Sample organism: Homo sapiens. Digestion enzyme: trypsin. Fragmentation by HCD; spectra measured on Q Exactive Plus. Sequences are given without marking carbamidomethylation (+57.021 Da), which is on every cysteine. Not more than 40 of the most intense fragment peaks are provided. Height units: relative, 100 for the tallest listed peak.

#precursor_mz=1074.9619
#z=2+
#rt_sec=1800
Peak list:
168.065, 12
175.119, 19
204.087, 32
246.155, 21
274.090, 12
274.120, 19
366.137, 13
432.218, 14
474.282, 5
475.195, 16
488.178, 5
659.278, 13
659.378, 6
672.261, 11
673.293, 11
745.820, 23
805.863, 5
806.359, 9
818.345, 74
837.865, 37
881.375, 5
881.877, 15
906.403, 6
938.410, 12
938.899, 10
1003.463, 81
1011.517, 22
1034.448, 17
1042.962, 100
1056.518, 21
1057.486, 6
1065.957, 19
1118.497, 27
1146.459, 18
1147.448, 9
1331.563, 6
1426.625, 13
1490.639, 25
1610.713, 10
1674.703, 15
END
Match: LCNSPSPQM(ox)N(deam)GKPCEGEAR - 99%
Modified residues: oxidation on M9 and deamidation on N10
Chemical formula: C84H137N27O33S3
Precursor error: +2.7 ppm
Matched intensity: 76%
Cleavages seen: 10 of 18
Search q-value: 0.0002
Protein: Thrombospondin-1 (THBS1, P07996)
Position in protein: 461-479
Protein's organism: Homo sapiens
Observed mass: 2147.909 Da
Interpreted peaks:
| m/z | ion |
|---|---|
| 175.119 | y1 |
| 246.155 | y2 |
| 274.120 | b2 |
| 432.218 | y4 |
| 475.195 | b4 |
| 488.178 | internal PQM(ox)N(deam) |
| 659.278 | b6 |
| 672.261 | internal PSPQM(ox)N(deam) |
| 673.293 | internal PQM(ox)N(deam)GK |
| 745.820 | y13(2+) |
| 805.863 | y15-CH4SO(2+) |
| 806.359 | y15-CH4SO(2+) M+1 |
| 818.345 | y7 |
| 837.865 | y15(2+) |
| 881.375 | y16(2+) |
| 906.403 | y17-CH4SO(2+) |
| 938.410 | y17(2+) |
| 1003.463 | y9 |
| 1042.962 | precursor-CH4SO(2+) |
| 1065.957 | precursor-H2O(2+) |
| 1118.497 | y10 |
| 1146.459 | b10 |
| 1331.563 | b12 |
| 1490.639 | y13 |
| 1610.713 | y15-CH4SO |
| 1674.703 | y15 |